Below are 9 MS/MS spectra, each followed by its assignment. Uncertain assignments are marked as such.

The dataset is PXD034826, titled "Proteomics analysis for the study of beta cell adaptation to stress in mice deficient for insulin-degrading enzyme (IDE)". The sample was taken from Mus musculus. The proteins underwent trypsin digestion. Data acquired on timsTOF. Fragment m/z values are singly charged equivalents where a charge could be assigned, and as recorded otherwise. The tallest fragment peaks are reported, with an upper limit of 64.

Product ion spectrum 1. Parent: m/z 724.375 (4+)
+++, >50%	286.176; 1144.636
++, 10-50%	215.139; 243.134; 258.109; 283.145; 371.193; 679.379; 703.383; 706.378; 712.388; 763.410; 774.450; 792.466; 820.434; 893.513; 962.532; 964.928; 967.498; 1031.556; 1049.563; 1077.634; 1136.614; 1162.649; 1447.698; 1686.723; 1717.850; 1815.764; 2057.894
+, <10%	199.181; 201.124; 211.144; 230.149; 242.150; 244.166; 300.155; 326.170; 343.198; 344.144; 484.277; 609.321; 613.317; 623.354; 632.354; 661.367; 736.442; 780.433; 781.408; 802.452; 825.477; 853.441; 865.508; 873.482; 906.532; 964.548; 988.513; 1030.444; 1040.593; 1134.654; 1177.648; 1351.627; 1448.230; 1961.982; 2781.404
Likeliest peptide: IGEWELIQESGVPLKPLFGPGYTGIR plus a calcium ion in place of two protons (+37.947 Da), site not determined 40%
Labelled peaks: b3 300.16 | y7 763.41 | y8 820.43 | y9 967.50 | y11 1177.65 | b15 1717.85 | y25 2781.40

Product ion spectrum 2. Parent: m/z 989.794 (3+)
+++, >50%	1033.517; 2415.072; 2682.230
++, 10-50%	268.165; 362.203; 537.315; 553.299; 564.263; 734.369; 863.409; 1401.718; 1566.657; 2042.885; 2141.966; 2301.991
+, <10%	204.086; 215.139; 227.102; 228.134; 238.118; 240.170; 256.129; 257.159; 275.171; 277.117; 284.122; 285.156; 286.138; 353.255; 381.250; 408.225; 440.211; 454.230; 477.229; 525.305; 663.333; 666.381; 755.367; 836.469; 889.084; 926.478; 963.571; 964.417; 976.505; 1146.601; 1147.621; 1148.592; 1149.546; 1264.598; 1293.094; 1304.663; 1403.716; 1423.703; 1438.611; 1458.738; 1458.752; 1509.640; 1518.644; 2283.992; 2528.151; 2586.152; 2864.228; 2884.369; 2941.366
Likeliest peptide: VGEPGILC[Carbamidomethyl]VDC[Carbamidomethyl]SEAGPGTLGLEAVSDSGAK and a sodium ion in place of a proton (+21.982 Da), position not fixed by the fragments 90%
Protein: Filamin-B (Flnb, Q80X90)
Protein positions: 1148-1177
Labelled peaks: int(TL) 215.14 | int(EP) 227.10 | int(PGT-H2O) 238.12 | int(PGT) 256.13 | y3-H2O 257.16 | int(PGI) 268.17 | y3 275.17 | int(GEP) 284.12 | b3 286.14 | y4 362.20 | int(PGIL) 381.25 | b5 440.21 | y5 477.23 | a6 525.31 | b6 553.30 | y6 564.26 | y7 663.33 | b7 666.38 | y8 734.37 | y9 863.41 | y10 976.51 | y11 1033.52 | y12 1146.60 | y25²⁺ 1264.60 | y26²⁺ 1293.09 | y14 1304.66 | y15 1401.72 | b13 1438.61 | y16 1458.74 | b14 1509.64 | b15 1566.66 | y21 2042.89 | y22 2141.97 | y23-H2O 2283.99 | y23 2301.99 | y24 2415.07 | y25 2528.15 | y27 2682.23

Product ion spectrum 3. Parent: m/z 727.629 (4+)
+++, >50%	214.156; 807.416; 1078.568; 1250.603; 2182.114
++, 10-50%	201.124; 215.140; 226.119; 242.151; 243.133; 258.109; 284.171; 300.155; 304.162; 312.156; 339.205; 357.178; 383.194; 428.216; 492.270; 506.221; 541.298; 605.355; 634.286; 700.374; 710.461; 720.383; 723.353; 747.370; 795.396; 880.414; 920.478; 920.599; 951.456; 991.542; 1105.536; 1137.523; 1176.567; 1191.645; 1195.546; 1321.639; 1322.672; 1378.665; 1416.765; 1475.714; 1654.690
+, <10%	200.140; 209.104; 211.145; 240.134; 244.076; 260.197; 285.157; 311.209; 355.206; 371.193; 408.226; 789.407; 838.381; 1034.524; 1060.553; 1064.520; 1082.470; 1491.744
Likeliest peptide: [Carbamidomethyl]-IADALASAAGHLDDLPGALSALSDLHAHK 60%
Labelled peaks: int(LS) 201.12 | int(HA) 209.10 | int(LP) 211.15 | a2 214.16 | int(PGA) 226.12 | b2 242.15 | int(ADA) 258.11 | y2 284.17 | int(DAL) 300.16 | int(LPGA) 339.21 | y3 355.21 | b3 357.18 | int(ADAL) 371.19 | int(DLPG) 383.19 | b4 428.22 | y4 492.27 | b5 541.30 | y5 605.36 | y14-NH3²⁺ 700.37 | y6 720.38 | y7-H2O 789.41 | y7 807.42 | y9 991.54 | y10-H2O 1060.55 | y10 1078.57 | y11 1191.65 | b14 1378.67 | y14 1416.77 | b15 1491.74

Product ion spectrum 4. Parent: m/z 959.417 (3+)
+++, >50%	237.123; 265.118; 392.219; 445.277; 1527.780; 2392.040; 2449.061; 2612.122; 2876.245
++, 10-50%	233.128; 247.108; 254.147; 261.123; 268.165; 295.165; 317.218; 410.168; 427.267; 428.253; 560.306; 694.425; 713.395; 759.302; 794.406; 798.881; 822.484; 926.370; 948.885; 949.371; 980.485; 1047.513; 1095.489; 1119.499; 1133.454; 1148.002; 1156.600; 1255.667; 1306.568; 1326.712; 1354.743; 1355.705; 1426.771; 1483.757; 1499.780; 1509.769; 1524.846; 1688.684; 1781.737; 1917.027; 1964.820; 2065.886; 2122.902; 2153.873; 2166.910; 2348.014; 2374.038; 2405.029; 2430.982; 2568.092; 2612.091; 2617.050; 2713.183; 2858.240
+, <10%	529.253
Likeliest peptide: YTYGPGATTIYPAAGGSDDWAYDQGIK + a calcium ion in place of two protons (+37.947 Da) (site open) 90%
Protein: Carboxypeptidase B (Cpb1, B2RS76)
Protein positions: 344-370
Labelled peaks: int(YP-CO) 233.13 | a2 237.12 | b2-H2O 247.11 | int(YP) 261.12 | b2 265.12 | y3 317.22 | b3-H2O 410.17 | y4-H2O 427.27 | y4-NH3 428.25 | y4 445.28 | y5 560.31 | y7 794.41 | y17²⁺ 926.37 | y8 980.49 | y21²⁺ 1119.50 | y22²⁺ 1148.00 | y25²⁺ 1306.57 | y16 1688.68 | b18 1781.74 | y18 1964.82 | y19 2065.89 | b21 2153.87 | y20 2166.91 | y23-H2O 2374.04 | y23 2392.04 | y24 2449.06 | y25 2612.12 | b25 2617.05 | y26 2713.18 | precursor 2876.25

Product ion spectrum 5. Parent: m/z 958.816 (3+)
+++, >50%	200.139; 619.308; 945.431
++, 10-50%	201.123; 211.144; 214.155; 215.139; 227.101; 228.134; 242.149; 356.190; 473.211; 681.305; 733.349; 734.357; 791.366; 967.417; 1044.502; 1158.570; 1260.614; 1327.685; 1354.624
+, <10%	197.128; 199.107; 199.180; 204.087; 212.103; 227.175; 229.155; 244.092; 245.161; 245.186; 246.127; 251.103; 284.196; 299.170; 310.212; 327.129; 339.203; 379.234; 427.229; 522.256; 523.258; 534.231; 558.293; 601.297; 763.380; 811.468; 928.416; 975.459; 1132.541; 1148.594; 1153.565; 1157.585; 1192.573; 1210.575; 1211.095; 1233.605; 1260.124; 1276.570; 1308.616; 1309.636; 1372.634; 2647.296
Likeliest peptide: NIQVDEANLLTWQGLIVPDNPPYDK and a sodium ion in place of a proton (+21.982 Da), position not fixed by the fragments 90%
Protein: Ubiquitin-conjugating enzyme E2 L3 (Ube2l3, P68037)
Protein positions: 24-48
Labelled peaks: int(VP) 197.13 | int(LL-CO) 199.18 | a2 200.14 | int(NP) 212.10 | int(IQ-CO) 214.16 | int(LT) 215.14 | int(LL) 227.18 | b2 228.13 | int(IQ) 242.15 | int(GLI) 284.20 | int(ANL) 299.17 | int(IVP) 310.21 | int(PDN) 327.13 | b3 356.19 | int(TWQG) 473.21 | y4 522.26 | y5-H2O 601.30 | y5 619.31 | y6 733.35 | y8 945.43 | y9 1044.50 | y10 1157.59 | y21²⁺ 1210.58 | b11 1233.61 | y22²⁺ 1260.12 | y12 1327.69 | y23 2647.30

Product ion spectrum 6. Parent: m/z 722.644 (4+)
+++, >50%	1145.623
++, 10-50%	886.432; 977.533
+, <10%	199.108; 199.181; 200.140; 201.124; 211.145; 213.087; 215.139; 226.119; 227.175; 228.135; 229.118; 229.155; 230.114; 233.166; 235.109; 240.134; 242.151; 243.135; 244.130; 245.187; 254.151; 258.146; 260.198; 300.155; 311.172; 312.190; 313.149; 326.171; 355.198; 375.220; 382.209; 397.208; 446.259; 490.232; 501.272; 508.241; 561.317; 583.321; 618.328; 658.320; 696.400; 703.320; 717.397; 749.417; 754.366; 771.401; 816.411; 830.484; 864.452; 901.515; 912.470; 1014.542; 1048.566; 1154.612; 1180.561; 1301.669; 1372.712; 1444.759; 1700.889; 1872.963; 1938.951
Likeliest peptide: KYAPTGVIAITAASVAAFC[Carbamidomethyl]QAVLHGEIK with an M+1 precursor 90%
Mods: carbamidomethylation on C19
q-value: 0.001
Protein: Protein disulfide-isomerase A2 (Pdia2, D3Z6P0)
Protein positions: 349-376
Labelled peaks: int(TAA-H2O) 226.12 | int(AAS) 230.11 | int(TGV-H2O) 240.13 | int(VAA) 242.15 | int(TAA) 244.13 | int(TGV) 258.15 | y2 260.20 | int(GEI) 300.16 | int(PTGV) 355.20 | y4 446.26 | y5 583.32 | b6 618.33 | y6 696.40 | b7 717.40 | b16-NH3²⁺ 749.42 | b8 830.48 | b9 901.52 | y9-NH3 977.53 | y10 1154.61 | y11 1301.67 | y12 1372.71 | y16 1700.89 | y18 1872.96

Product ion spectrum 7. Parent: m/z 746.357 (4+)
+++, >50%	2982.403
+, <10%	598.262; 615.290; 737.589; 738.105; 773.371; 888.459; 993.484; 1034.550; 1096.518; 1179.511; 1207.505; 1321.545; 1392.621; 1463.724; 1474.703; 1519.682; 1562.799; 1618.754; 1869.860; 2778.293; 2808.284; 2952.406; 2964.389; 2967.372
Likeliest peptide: GFGGVQVSPPNENVVVHNPSRPWWER plus a calcium ion in place of two protons (+37.947 Da), site not determined 40%
Labelled peaks: y5 773.37 | y14²⁺ 888.46 | y8-NH3 1096.52 | a12 1179.51 | b12 1207.51 | b13 1321.55 | y11 1463.72 | b15 1519.68 | y12 1562.80 | b16 1618.75 | b18 1869.86 | y24 2778.29 | b25 2808.28 | precursor 2982.40

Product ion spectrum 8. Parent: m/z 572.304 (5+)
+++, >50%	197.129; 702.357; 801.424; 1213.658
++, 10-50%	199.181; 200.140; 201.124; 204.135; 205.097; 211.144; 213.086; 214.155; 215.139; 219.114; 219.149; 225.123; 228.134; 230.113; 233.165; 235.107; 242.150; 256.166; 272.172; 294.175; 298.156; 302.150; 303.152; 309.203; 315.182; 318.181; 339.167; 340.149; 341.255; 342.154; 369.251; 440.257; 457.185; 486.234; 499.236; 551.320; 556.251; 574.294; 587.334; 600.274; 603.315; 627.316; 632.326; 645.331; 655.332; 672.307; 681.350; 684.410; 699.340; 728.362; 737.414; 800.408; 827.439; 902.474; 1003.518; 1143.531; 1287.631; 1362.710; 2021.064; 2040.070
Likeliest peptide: QIDFWKPDSATQVKPLTTVDFH[Carbamidomethyl]VK 30%; or QIDFWKPDSATQVKPLTTVDFHVK[Carbamidomethyl] 10%
Labelled peaks under the best match: a2 214.16 | b2-NH3 225.12 | b2 242.15 | b3-H2O 339.17 | b3-NH3 340.15 | y3 440.26 | int(DFH[Carbamidomethyl]) 457.19 | b4-H2O 486.23 | int(VDFH[Carbamidomethyl]) 556.25 | y4 587.33 | b5-H2O 672.31 | y5 702.36 | b6-H2O 800.41 | y6 801.42 | y7 902.47 | y8 1003.52 | y10 1213.66 | y18 2040.07

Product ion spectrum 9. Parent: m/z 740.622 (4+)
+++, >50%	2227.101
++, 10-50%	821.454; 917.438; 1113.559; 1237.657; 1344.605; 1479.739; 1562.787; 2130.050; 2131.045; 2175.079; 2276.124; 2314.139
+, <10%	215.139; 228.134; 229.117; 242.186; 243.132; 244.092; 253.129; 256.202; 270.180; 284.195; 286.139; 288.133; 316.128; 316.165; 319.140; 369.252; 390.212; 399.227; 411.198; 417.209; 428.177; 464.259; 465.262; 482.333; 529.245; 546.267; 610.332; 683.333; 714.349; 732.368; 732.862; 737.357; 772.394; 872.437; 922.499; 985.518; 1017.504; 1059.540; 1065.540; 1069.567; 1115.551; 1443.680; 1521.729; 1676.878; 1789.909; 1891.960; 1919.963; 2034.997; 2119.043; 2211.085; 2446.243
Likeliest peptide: GFGGVQVSPPNENIVVHN[Deamidated]PSRPWWER 85%
Mods: deamidation on N18
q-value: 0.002
Protein: alpha-amylase (Q61297)
Protein positions: 51-76
Labelled peaks: b4 319.14 | b6-NH3 529.25 | b6 546.27 | y10²⁺ 683.33 | b8-H2O 714.35 | b8 732.37 | y11²⁺ 732.86 | y19³⁺ 772.39 | y16²⁺ 1017.50 | y8 1113.56 | y13 1676.88 | y15 1919.96 | y17 2131.05 | y18-NH3 2211.09